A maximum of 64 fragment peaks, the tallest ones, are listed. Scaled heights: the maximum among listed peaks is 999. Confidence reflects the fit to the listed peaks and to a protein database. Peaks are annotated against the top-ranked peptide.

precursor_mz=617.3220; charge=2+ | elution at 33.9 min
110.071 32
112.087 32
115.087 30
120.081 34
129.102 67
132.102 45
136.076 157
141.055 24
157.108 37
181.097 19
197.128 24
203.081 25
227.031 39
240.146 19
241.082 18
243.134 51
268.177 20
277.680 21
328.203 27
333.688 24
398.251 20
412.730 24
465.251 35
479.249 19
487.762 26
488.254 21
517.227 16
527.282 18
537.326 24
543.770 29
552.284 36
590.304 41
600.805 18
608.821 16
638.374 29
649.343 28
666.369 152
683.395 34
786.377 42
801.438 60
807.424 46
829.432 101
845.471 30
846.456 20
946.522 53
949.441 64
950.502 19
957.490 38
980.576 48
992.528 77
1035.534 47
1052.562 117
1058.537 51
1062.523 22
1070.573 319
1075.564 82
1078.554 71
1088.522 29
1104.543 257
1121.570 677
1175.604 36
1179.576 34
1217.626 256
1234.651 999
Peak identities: imm R-NH3 (112.087), imm Y (136.076), b2-NH3 (268.177), b6++ (412.730), b4-NH3 (488.254), parent-NH3++ (608.821), y6 (786.377), b6-NH3 (807.424), y7 (949.441), b8-NH3 (1035.534), b8 (1052.562), y8-NH3 (1088.522)
ID: KRYGYRLDY
How sure: high, 90%
Other contenders: none close
PTMs: none
Elemental formula: C57H84N16O15
Calculated monoisotopic mass: 1232.6302 Da
Bonds covered: 4 of 8
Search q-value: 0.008
Organism: Homo sapiens
Residues whose order the peaks leave open: K1-R2, G4-R6, L7-D8

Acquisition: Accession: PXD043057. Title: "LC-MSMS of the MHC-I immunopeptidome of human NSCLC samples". The analysed material came from Homo sapiens. Recorded for this sample: material: lung tumor tissue; clinical group: non-small cell lung carcinoma; extract: MHC class I immunoprecipitation (W6/32), eluted peptides. The peptides went into the measurement without being digested by a protease. Acquisition was done on orbitrap.